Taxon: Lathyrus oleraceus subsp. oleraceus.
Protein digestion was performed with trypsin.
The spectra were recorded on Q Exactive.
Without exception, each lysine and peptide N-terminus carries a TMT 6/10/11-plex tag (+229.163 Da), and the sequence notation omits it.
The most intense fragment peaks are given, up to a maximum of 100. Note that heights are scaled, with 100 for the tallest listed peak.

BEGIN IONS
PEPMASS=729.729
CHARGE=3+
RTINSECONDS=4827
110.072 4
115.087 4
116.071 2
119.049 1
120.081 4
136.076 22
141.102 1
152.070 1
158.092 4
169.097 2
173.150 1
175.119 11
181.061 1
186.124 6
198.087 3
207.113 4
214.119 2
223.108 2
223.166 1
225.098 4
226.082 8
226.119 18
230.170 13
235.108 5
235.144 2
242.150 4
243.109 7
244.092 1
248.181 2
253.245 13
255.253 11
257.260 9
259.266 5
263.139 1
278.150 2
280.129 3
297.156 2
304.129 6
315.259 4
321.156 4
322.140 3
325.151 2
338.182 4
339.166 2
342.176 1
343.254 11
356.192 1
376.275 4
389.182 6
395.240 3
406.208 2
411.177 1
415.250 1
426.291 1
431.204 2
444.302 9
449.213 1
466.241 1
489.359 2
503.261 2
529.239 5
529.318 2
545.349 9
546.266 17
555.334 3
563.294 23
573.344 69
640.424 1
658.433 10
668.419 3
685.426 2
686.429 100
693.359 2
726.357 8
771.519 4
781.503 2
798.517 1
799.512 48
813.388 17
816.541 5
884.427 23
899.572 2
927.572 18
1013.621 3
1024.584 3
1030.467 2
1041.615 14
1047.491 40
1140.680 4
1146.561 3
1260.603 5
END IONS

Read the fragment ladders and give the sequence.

At charge 3+, a precursor m/z of 729.729 gives a neutral mass of 2186.165 Da.

y series read C-terminus first; origin at water plus a proton (19.018):
y1 175.119: +156.101 = R
y2 338.182: +163.063 = Y
y3 466.241: +128.059 = Q
y4 563.294: +97.053 = P
y5 726.357: +163.063 = Y
y6 813.388: +87.031 = S
y7 884.427: +71.039 = A
y8 1047.491: +163.064 = Y
y9 1146.561: +99.070 = V
y10 1260.603: +114.042 = N
Between the last y ion and the whole peptide (MH+): 926.57 = a gap (residues unknown)

b series, N-terminal end first, starting from the mass of a proton (1.007):
b1 343.254: +342.247 = L/I with the terminal +229.16
b2 444.302: +101.048 = T
b3 573.344: +129.042 = E
b4 686.429: +113.085 = L/I
b5 799.512: +113.083 = L/I
b6 927.572: +128.060 = Q
b7 1041.615: +114.043 = N
b8 1140.680: +99.065 = V

Calculated mass 2186.157 Da; matched peptide LTELLQNVYASYPQYR. These steps cannot tell L from I.

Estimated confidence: 0.99
Explained peaks:
- imm(Y), 136.076
- y1-NH3, 158.092
- y1, 175.119
- int. NV-CO, 186.124
- int. YA-CO, 207.113
- int. NV, 214.119
- int. PQ, 226.119
- tag ion, 230.170
- int. YA, 235.108
- int. VY-CO, 235.144
- int. LQ, 242.150
- int. QN, 243.109
- int. VY, 263.139
- int. YAS-H2O, 304.129
- a1, 315.259
- y2-NH3, 321.156
- int. YAS, 322.140
- y2, 338.182
- int. QNV, 342.176
- b1, 343.254
- int. LQN, 356.192
- int. YPQ, 389.182
- b2-H2O, 426.291
- b2, 444.302
- y3-NH3, 449.213
- y3, 466.241
- a3, 545.349
- y4-NH3, 546.266
- b3-H2O, 555.334
- y4, 563.294
- b3, 573.344
- a4, 658.433
- b4-H2O, 668.419
- b4, 686.429
- y5, 726.357
- a5, 771.519
- b5-H2O, 781.503
- b5, 799.512
- y6, 813.388
- y7, 884.427
- a6, 899.572
- b6, 927.572
- a7, 1013.621
- b7-NH3, 1024.584
- y8-NH3, 1030.467
- b7, 1041.615
- y8, 1047.491
- b8, 1140.680
- y9, 1146.561
- y10, 1260.603